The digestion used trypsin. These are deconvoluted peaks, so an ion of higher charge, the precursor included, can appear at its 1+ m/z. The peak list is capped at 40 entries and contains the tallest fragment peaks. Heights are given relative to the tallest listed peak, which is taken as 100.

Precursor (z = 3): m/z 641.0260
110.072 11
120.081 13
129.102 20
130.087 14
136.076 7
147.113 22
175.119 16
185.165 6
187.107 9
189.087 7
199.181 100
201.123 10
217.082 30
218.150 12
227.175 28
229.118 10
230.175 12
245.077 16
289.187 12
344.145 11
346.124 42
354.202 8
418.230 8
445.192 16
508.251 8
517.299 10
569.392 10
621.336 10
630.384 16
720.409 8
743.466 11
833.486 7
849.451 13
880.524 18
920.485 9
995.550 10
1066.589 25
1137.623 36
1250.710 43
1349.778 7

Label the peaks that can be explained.
  147.113 y(1) +K
  218.150 y(2) +A
  289.187 y(3) +A
  418.230 y(4) +E
  517.299 y(5) +V
  630.384 y(6) +L
  743.466 y(7) +L
  880.524 y(8) +H
  995.550 y(9) +D
  1066.589 y(10) +A
  1137.623 y(11) +A
  1250.710 y(12) +L
  1349.778 y(13) +V
  227.175 b(2) +LL
  129.102 y(1)-H2O
  130.087 y(1)-NH3
  201.123 y(2)-NH3
  199.181 a(2)
  189.087 internal TD-CO
  217.082 internal TD
  229.118 internal EV
  245.077 internal DE
  344.145 internal DEV
  346.124 internal TDE
  445.192 internal TDEV
  110.072 imm. H

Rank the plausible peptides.
1. LLTDEVLAADHLLVEAAK - firm

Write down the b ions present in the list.
b2.

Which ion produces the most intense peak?
What appears at m/z 199.181 is a(2), namely the first 2 residues (LL), charge 1+, minus CO.

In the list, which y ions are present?
y1, y2, y3, y4, y5, y6, y7, y8, y9, y10, y11, y12 and y13.

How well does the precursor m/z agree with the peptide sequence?
The calculated m/z is 641.0262, so the error is -0.3 ppm.